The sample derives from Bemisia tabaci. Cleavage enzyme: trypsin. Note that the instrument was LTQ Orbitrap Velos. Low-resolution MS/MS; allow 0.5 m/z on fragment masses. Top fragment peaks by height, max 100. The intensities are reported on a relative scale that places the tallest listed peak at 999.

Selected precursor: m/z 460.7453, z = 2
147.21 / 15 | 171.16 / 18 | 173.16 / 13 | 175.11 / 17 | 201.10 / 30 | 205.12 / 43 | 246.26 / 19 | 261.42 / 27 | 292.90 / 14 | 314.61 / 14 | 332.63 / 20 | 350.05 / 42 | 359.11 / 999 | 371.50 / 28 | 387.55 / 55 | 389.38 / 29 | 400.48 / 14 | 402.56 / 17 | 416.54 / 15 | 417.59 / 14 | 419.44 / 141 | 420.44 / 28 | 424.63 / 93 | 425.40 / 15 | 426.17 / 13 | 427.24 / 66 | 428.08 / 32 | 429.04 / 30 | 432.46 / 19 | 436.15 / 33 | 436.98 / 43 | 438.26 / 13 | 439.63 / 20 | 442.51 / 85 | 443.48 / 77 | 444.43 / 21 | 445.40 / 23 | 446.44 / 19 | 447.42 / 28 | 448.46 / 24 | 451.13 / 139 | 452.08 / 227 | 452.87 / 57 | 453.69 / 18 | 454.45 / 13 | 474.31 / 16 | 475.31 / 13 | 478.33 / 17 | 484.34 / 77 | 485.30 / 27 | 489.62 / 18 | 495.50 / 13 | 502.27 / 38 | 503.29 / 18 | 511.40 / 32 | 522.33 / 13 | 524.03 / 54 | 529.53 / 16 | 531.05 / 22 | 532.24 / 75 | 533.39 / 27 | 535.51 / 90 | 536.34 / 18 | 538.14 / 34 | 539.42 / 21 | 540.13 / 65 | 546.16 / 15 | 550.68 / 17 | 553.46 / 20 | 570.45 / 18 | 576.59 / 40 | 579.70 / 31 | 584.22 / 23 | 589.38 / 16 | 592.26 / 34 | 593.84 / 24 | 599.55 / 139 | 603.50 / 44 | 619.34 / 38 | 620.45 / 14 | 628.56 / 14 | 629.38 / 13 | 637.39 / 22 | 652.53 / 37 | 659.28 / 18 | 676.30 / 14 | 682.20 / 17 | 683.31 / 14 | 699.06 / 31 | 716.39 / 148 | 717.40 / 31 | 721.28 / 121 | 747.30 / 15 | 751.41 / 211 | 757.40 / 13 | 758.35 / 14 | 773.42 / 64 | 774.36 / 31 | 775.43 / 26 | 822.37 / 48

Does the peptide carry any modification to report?
No modifications to list.

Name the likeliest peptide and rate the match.
FGPSISANK (confident)

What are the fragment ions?
205.12	b2
359.11	y7²⁺
452.08	prec-H2O²⁺
484.34	b5-H2O
485.30	b5-H2O 13C
502.27	b5
532.24	y5
533.39	y5 13C
619.34	y6
620.45	y6 13C
716.39	y7
717.40	y7 13C
773.42	y8

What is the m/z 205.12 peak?
m/z 205.12 is b2: the first 2 residues (FG), charge 1+.

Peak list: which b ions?
b2 and b5.